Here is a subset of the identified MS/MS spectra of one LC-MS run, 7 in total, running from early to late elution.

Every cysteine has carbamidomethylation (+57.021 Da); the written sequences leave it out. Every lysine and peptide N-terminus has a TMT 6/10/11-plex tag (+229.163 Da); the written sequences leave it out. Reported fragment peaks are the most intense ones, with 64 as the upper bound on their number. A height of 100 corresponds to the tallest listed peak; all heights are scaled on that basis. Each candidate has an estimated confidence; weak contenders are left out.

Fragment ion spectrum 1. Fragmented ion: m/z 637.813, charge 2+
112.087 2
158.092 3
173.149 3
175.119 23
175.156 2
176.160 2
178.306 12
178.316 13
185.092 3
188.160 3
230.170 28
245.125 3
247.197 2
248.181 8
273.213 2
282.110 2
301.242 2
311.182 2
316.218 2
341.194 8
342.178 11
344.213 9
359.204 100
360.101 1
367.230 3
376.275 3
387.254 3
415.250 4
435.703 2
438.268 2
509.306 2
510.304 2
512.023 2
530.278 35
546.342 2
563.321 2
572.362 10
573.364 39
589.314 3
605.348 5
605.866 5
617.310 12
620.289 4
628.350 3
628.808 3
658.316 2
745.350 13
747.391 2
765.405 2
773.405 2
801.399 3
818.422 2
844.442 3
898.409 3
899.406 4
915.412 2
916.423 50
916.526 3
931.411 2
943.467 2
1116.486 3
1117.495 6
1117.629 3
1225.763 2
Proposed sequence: NADSPSDPSR
Match probability: 99%
Modifications: only the fixed ones
Calculated mass: 1273.6101 Da
Stretches of unproven order: P5-S6, P8-S9
Annotated peaks:
112.087 2 imm(R-NH3)
158.092 3 y1-NH3
173.149 3 unknown
175.119 23 y1
175.156 2 unknown
176.160 2 unknown
178.306 12 unknown
178.316 13 unknown
185.092 3 internal SP
188.160 3 unknown
230.170 28 intact tag
245.125 3 y2-NH3
247.197 2 unknown
248.181 8 unknown
273.213 2 unknown
282.110 2 unknown
301.242 2 unknown
311.182 2 unknown
316.218 2 a1
341.194 8 y3-H2O
342.178 11 y3-NH3
344.213 9 b1
359.204 100 y3
360.101 1 unknown
367.230 3 unknown
376.275 3 unknown
387.254 3 a2
415.250 4 b2
435.703 2 unknown
438.268 2 unknown
509.306 2 unknown
510.304 2 unknown
512.023 2 unknown
530.278 35 b3
546.342 2 unknown
563.321 2 unknown
572.362 10 unknown
573.364 39 unknown
589.314 3 a4
605.348 5 unknown
605.866 5 unknown
617.310 12 b4
620.289 4 unknown
628.350 3 unknown
628.808 3 p-H2O 2+
658.316 2 y6
745.350 13 y7
747.391 2 unknown
765.405 2 unknown
773.405 2 a6
801.399 3 b6
818.422 2 unknown
844.442 3 unknown
898.409 3 b7-H2O
899.406 4 unknown
915.412 2 unknown
916.423 50 b7
916.526 3 unknown
931.411 2 y9
943.467 2 unknown
1116.486 3 unknown
1117.495 6 unknown
1117.629 3 unknown
1225.763 2 unknown

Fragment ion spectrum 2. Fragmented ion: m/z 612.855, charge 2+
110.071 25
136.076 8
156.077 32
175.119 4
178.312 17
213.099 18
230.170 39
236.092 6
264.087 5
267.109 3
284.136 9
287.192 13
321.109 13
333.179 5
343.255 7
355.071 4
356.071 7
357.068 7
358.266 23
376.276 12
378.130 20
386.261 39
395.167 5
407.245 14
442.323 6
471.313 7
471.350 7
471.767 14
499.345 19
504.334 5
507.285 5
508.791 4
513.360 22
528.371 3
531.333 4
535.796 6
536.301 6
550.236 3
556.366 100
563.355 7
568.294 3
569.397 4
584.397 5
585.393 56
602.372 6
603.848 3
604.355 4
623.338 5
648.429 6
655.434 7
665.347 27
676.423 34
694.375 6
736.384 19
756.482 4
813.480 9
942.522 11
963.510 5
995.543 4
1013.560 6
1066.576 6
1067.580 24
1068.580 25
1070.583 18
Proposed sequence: TSIASCK
Match probability: 90%
Modifications: only the fixed ones
Calculated mass: 1223.6950 Da
Stretches of unproven order: T1-I3
Annotated peaks:
110.071 25 unknown
136.076 8 unknown
156.077 32 unknown
175.119 4 unknown
178.312 17 unknown
213.099 18 unknown
230.170 39 intact tag
236.092 6 unknown
264.087 5 unknown
267.109 3 unknown
284.136 9 unknown
287.192 13 unknown
321.109 13 unknown
333.179 5 unknown
343.255 7 unknown
355.071 4 unknown
356.071 7 unknown
357.068 7 unknown
358.266 23 y1-H2O
376.276 12 y1
378.130 20 unknown
386.261 39 unknown
395.167 5 unknown
407.245 14 unknown
442.323 6 unknown
471.313 7 unknown
471.350 7 unknown
471.767 14 unknown
499.345 19 unknown
504.334 5 unknown
507.285 5 unknown
508.791 4 unknown
513.360 22 unknown
528.371 3 unknown
531.333 4 b3
535.796 6 unknown
536.301 6 y2
550.236 3 unknown
556.366 100 unknown
563.355 7 unknown
568.294 3 unknown
569.397 4 unknown
584.397 5 unknown
585.393 56 unknown
602.372 6 b4
603.848 3 p-H2O 2+
604.355 4 p-H2O 2+ M+1
623.338 5 y3
648.429 6 unknown
655.434 7 unknown
665.347 27 unknown
676.423 34 unknown
694.375 6 y4
736.384 19 unknown
756.482 4 unknown
813.480 9 unknown
942.522 11 unknown
963.510 5 unknown
995.543 4 unknown
1013.560 6 unknown
1066.576 6 unknown
1067.580 24 unknown
1068.580 25 unknown
1070.583 18 unknown

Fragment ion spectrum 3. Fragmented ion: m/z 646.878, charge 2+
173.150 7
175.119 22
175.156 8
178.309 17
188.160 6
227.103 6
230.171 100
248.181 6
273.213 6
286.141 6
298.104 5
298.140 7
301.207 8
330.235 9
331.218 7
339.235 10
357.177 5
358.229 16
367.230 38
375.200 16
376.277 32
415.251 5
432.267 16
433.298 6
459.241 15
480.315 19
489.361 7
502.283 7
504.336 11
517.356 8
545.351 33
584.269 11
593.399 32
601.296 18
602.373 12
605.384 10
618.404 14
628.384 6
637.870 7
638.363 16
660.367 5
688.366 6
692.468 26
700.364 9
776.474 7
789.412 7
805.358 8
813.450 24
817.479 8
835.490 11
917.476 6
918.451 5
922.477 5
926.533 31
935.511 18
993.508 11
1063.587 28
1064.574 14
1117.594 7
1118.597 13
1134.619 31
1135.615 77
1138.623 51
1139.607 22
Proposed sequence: QGSWTQK
Match probability: 90%
Modifications: only the fixed ones
Calculated mass: 1291.7290 Da
Stretches of unproven order: none
Annotated peaks:
173.150 7 unknown
175.119 22 unknown
175.156 8 unknown
178.309 17 unknown
188.160 6 unknown
227.103 6 unknown
230.171 100 intact tag
248.181 6 unknown
273.213 6 unknown
286.141 6 unknown
298.104 5 unknown
298.140 7 unknown
301.207 8 unknown
330.235 9 a1
331.218 7 unknown
339.235 10 unknown
357.177 5 unknown
358.229 16 b1
367.230 38 unknown
375.200 16 unknown
376.277 32 y1
415.251 5 b2
432.267 16 unknown
433.298 6 unknown
459.241 15 unknown
480.315 19 unknown
489.361 7 unknown
502.283 7 b3
504.336 11 y2
517.356 8 unknown
545.351 33 unknown
584.269 11 unknown
593.399 32 unknown
601.296 18 unknown
602.373 12 unknown
605.384 10 y3
618.404 14 unknown
628.384 6 unknown
637.870 7 p-H2O 2+
638.363 16 p-NH3 2+
660.367 5 a4
688.366 6 b4
692.468 26 unknown
700.364 9 unknown
776.474 7 unknown
789.412 7 b5
805.358 8 unknown
813.450 24 unknown
817.479 8 unknown
835.490 11 unknown
917.476 6 b6
918.451 5 unknown
922.477 5 unknown
926.533 31 unknown
935.511 18 y6
993.508 11 unknown
1063.587 28 unknown
1064.574 14 unknown
1117.594 7 unknown
1118.597 13 unknown
1134.619 31 unknown
1135.615 77 unknown
1138.623 51 unknown
1139.607 22 unknown

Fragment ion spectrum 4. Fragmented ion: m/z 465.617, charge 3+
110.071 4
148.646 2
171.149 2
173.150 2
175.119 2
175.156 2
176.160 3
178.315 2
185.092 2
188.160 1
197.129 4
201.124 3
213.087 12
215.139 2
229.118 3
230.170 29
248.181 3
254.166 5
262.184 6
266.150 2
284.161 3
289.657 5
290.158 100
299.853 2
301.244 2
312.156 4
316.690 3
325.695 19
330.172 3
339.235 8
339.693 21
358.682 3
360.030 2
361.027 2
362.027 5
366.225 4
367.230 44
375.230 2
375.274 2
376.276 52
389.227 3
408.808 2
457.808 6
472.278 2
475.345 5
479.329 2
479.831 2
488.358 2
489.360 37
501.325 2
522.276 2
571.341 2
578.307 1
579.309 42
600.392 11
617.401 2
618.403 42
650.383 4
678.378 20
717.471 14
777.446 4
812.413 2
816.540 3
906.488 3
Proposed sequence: HPDVVEIK
Match probability: 90%
Modifications: only the fixed ones
Calculated mass: 1393.8335 Da
Stretches of unproven order: P2-D3
Annotated peaks:
110.071 4 imm(H)
148.646 2 unknown
171.149 2 unknown
173.150 2 unknown
175.119 2 unknown
175.156 2 unknown
176.160 3 unknown
178.315 2 unknown
185.092 2 internal PD-CO
188.160 1 unknown
197.129 4 unknown
201.124 3 internal VE-CO
213.087 12 internal PD
215.139 2 unknown
229.118 3 internal VE
230.170 29 intact tag
248.181 3 unknown
254.166 5 unknown
262.184 6 unknown
266.150 2 unknown
284.161 3 unknown
289.657 5 unknown
290.158 100 b3 2+
299.853 2 unknown
301.244 2 unknown
312.156 4 internal PDV
316.690 3 unknown
325.695 19 unknown
330.172 3 unknown
339.235 8 a1
339.693 21 b4 2+
358.682 3 unknown
360.030 2 unknown
361.027 2 unknown
362.027 5 unknown
366.225 4 unknown
367.230 44 b1
375.230 2 unknown
375.274 2 unknown
376.276 52 y1
389.227 3 b5 2+
408.808 2 unknown
457.808 6 unknown
472.278 2 unknown
475.345 5 unknown
479.329 2 unknown
479.831 2 unknown
488.358 2 unknown
489.360 37 y2
501.325 2 unknown
522.276 2 unknown
571.341 2 unknown
578.307 1 unknown
579.309 42 b3
600.392 11 y3-H2O
617.401 2 unknown
618.403 42 y3
650.383 4 a4
678.378 20 b4
717.471 14 y4
777.446 4 b5
812.413 2 unknown
816.540 3 y5
906.488 3 b6

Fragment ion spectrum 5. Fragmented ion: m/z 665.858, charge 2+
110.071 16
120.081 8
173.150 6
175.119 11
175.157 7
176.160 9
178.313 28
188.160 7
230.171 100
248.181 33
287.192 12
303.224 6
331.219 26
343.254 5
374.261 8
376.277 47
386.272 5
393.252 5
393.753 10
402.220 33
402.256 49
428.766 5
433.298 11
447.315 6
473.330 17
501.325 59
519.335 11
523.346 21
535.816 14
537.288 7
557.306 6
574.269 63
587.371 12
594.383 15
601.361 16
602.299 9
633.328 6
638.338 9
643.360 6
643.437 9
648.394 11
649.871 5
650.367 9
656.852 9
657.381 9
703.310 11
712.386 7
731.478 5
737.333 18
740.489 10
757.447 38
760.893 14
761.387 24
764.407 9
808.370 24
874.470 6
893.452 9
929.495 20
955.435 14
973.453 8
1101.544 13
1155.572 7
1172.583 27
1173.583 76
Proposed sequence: GDGDYAFK
Match probability: 99%
Modifications: only the fixed ones
Calculated mass: 1329.6971 Da
Stretches of unproven order: G3-D4
Annotated peaks:
110.071 16 unknown
120.081 8 imm(F)
173.150 6 unknown
175.119 11 unknown
175.157 7 unknown
176.160 9 unknown
178.313 28 unknown
188.160 7 unknown
230.171 100 intact tag
248.181 33 unknown
287.192 12 b1
303.224 6 unknown
331.219 26 unknown
343.254 5 unknown
374.261 8 unknown
376.277 47 y1
386.272 5 unknown
393.252 5 unknown
393.753 10 unknown
402.220 33 b2
402.256 49 unknown
428.766 5 unknown
433.298 11 unknown
447.315 6 unknown
473.330 17 unknown
501.325 59 unknown
519.335 11 unknown
523.346 21 y2
535.816 14 unknown
537.288 7 unknown
557.306 6 unknown
574.269 63 b4
587.371 12 unknown
594.383 15 y3
601.361 16 unknown
602.299 9 unknown
633.328 6 unknown
638.338 9 unknown
643.360 6 unknown
643.437 9 unknown
648.394 11 unknown
649.871 5 unknown
650.367 9 unknown
656.852 9 p-H2O 2+
657.381 9 unknown
703.310 11 unknown
712.386 7 unknown
731.478 5 unknown
737.333 18 b5
740.489 10 unknown
757.447 38 y4
760.893 14 unknown
761.387 24 unknown
764.407 9 unknown
808.370 24 b6
874.470 6 unknown
893.452 9 unknown
929.495 20 y6
955.435 14 b7
973.453 8 unknown
1101.544 13 unknown
1155.572 7 unknown
1172.583 27 unknown
1173.583 76 unknown

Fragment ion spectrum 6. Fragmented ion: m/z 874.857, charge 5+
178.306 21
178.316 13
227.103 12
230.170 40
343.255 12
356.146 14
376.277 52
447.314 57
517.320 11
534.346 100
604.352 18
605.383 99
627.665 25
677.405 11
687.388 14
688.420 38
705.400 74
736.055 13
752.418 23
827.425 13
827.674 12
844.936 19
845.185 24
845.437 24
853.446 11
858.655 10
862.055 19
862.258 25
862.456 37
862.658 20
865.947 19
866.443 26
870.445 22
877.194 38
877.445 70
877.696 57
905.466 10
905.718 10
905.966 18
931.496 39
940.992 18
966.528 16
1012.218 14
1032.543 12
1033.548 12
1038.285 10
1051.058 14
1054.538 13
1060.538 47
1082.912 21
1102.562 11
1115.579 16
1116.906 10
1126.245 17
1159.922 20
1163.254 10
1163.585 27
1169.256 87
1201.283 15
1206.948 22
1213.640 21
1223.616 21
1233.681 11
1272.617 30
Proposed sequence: LSSSTPEEPDHNKPVEGTETATRPATNAELM[Oxidation]ASAK
Match probability: 99%
Modifications: oxidation on M31
Calculated mass: 4369.2316 Da
Stretches of unproven order: P6-E7, P9-D10, H11-K13, P14-E16, G17-N27
Annotated peaks:
178.306 21 unknown
178.316 13 unknown
227.103 12 internal PE
230.170 40 intact tag
343.255 12 b1
356.146 14 internal PEE
376.277 52 y1
447.314 57 y2
517.320 11 b3
534.346 100 y3
604.352 18 b4
605.383 99 y4
627.665 25 b13 3+
677.405 11 a5
687.388 14 b5-H2O
688.420 38 y5-CH4SO
705.400 74 b5
736.055 13 b16 3+
752.418 23 y5
827.425 13 unknown
827.674 12 unknown
844.936 19 unknown
845.185 24 unknown
845.437 24 unknown
853.446 11 unknown
858.655 10 unknown
862.055 19 p-CH4SO 5+
862.258 25 p-CH4SO 5+ M+1
862.456 37 p-CH4SO 5+ M+2
862.658 20 p-CH4SO 5+ M+3
865.947 19 unknown
866.443 26 unknown
870.445 22 unknown
877.194 38 unknown
877.445 70 unknown
877.696 57 unknown
905.466 10 unknown
905.718 10 unknown
905.966 18 unknown
931.496 39 b7
940.992 18 b13 2+
966.528 16 unknown
1012.218 14 unknown
1032.543 12 a8
1033.548 12 y25 3+
1038.285 10 unknown
1051.058 14 unknown
1054.538 13 unknown
1060.538 47 b8
1082.912 21 unknown
1102.562 11 b27 3+
1115.579 16 unknown
1116.906 10 unknown
1126.245 17 b28 3+
1159.922 20 unknown
1163.254 10 unknown
1163.585 27 unknown
1169.256 87 b29 3+
1201.283 15 unknown
1206.948 22 b30 3+
1213.640 21 unknown
1223.616 21 unknown
1233.681 11 unknown
1272.617 30 b10

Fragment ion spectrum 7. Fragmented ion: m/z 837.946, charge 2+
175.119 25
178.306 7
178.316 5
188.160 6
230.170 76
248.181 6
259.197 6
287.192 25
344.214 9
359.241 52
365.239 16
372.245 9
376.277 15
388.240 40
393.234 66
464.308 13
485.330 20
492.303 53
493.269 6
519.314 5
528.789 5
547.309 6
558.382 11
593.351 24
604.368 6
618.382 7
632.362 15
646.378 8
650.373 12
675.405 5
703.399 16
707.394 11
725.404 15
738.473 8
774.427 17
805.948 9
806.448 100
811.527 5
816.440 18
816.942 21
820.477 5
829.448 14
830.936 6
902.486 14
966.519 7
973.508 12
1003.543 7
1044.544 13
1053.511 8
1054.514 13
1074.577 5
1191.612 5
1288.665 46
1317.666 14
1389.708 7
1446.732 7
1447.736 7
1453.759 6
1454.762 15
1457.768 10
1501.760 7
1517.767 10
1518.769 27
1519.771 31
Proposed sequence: GPYVYEDM[Oxidation]VK
Match probability: 90%
Modifications: oxidation on M8
Calculated mass: 1673.8740 Da
Stretches of unproven order: P2-Y3, Y5-D7, M8-V9
Annotated peaks:
175.119 25 unknown
178.306 7 unknown
178.316 5 unknown
188.160 6 unknown
230.170 76 intact tag
248.181 6 unknown
259.197 6 a1
287.192 25 b1
344.214 9 unknown
359.241 52 unknown
365.239 16 unknown
372.245 9 unknown
376.277 15 y1
388.240 40 unknown
393.234 66 unknown
464.308 13 unknown
485.330 20 unknown
492.303 53 unknown
493.269 6 unknown
519.314 5 a3
528.789 5 unknown
547.309 6 b3
558.382 11 y3-CH4SO
593.351 24 unknown
604.368 6 y3-H2O
618.382 7 a4
632.362 15 unknown
646.378 8 b4
650.373 12 unknown
675.405 5 unknown
703.399 16 unknown
707.394 11 unknown
725.404 15 unknown
738.473 8 unknown
774.427 17 unknown
805.948 9 p-CH4SO 2+
806.448 100 unknown
811.527 5 unknown
816.440 18 unknown
816.942 21 unknown
820.477 5 unknown
829.448 14 unknown
830.936 6 unknown
902.486 14 unknown
966.519 7 unknown
973.508 12 unknown
1003.543 7 unknown
1044.544 13 unknown
1053.511 8 b7
1054.514 13 unknown
1074.577 5 unknown
1191.612 5 unknown
1288.665 46 unknown
1317.666 14 unknown
1389.708 7 unknown
1446.732 7 unknown
1447.736 7 unknown
1453.759 6 unknown
1454.762 15 unknown
1457.768 10 unknown
1501.760 7 unknown
1517.767 10 unknown
1518.769 27 unknown
1519.771 31 unknown

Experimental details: The sample derives from Arabidopsis thaliana. Proteolysis was carried out with trypsin. Setup: Orbitrap Fusion Lumos, HCD.